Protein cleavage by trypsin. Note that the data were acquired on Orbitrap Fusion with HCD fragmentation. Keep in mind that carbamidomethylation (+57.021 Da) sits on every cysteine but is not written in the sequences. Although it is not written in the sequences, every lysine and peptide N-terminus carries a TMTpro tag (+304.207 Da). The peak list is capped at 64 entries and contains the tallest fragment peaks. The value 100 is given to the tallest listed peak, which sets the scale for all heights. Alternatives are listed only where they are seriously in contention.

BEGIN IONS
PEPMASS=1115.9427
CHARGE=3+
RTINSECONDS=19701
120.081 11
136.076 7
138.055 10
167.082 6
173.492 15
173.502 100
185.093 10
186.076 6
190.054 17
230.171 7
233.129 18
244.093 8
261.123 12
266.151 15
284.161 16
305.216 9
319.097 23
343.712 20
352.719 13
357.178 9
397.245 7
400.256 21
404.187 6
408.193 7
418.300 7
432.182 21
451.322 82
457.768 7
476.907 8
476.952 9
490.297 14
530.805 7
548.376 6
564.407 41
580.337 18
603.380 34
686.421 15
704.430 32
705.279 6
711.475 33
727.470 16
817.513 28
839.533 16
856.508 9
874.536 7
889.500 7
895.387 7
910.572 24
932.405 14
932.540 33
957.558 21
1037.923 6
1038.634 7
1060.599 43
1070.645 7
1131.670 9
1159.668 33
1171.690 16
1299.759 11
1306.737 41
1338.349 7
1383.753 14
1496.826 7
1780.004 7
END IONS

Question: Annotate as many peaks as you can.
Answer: immonium F 120.081; immonium Y 136.076; internal PS-H2O 167.082; internal PS 185.093; internal PY-CO 233.129; internal DQ 244.093; internal PY 261.123; internal PSV-H2O 266.151; internal PSV 284.161; tag ion 305.216; internal IDQ 357.178; internal PSVL 397.245; internal FPY 408.193; y1 451.322; b2 490.297; y2 564.407; b3 603.380; b4-H2O 686.421; b4 704.430; y3 711.475; b5 817.513; y4 839.533; y5 910.572; b6 932.540; y6 1038.634; b7 1060.599; a8 1131.670; b8 1159.668; b9 1306.737; y9 1383.753; y10 1496.826

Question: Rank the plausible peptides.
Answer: GQLTIDQVFPYPSVLSEEQAQFLK, high

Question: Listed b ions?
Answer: b2, b3, b4, b5, b6, b7, b8 and b9.

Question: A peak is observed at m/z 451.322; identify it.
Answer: The identity of the m/z 451.322 peak is y1: the last residue (K), charge 1+.